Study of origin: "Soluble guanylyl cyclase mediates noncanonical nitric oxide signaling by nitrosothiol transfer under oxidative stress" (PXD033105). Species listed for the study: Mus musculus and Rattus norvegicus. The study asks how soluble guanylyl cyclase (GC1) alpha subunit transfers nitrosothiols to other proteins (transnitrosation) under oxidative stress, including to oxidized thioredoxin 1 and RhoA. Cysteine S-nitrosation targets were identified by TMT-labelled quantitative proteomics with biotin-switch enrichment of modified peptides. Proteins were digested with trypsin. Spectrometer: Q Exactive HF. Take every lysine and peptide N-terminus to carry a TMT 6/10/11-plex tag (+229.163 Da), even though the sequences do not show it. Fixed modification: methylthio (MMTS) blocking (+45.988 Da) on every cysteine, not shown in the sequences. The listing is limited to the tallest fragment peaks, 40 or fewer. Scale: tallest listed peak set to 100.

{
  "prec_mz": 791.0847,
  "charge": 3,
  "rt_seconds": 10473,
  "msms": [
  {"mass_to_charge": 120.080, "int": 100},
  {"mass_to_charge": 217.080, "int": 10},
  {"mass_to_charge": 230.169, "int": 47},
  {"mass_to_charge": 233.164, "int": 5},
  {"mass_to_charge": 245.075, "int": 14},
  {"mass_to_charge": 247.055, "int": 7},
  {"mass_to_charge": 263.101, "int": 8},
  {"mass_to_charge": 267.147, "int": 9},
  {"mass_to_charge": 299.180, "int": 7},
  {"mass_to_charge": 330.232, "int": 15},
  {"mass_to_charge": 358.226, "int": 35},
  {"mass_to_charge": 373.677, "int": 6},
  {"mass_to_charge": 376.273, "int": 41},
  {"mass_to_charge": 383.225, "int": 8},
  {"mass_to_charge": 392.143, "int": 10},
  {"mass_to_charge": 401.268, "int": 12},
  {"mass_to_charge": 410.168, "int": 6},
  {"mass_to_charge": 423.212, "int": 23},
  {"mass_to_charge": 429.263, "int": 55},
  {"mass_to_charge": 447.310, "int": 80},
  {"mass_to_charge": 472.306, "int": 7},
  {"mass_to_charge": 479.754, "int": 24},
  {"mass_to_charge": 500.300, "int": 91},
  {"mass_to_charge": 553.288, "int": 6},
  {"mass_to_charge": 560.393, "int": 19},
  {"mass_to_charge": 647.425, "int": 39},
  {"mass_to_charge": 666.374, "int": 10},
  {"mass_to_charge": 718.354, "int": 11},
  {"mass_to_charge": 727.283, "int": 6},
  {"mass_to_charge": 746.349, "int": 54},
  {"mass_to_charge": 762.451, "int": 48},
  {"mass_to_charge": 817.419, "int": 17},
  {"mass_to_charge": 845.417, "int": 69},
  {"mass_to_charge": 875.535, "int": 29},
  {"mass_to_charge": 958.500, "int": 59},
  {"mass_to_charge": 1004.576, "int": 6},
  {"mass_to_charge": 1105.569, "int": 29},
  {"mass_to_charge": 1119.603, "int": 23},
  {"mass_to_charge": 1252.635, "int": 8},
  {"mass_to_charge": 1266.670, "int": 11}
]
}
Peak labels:
- y1, 376.273
- y2, 447.310
- y3, 560.393
- y4, 647.425
- y5, 762.451
- y6, 875.535
- y7, 1004.576
- y8, 1119.603
- y9, 1266.670
- b1, 358.226
- b2, 429.263
- b3, 500.300
- b5, 746.349
- b6, 845.417
- b7, 958.500
- b8, 1105.569
- b9, 1252.635
- a1, 330.232
- a2, 401.268
- a3, 472.306
- a5, 718.354
- a6, 817.419
- int DE-CO, 217.080
- int DE, 245.075
- int PC, 247.055
- int FD, 263.101
- int FDE, 392.143
- int FFD, 410.168
- immonium F, 120.080
- cleaved tag, 230.169
Leading candidate: QAAPCVLFFDELDSIAK (confidence 99%)
Elemental formula: C102[13C]8H173N21[15N]2O30S2; Measured neutral mass: 2370.232 Da; Order taken from the database: P4-C5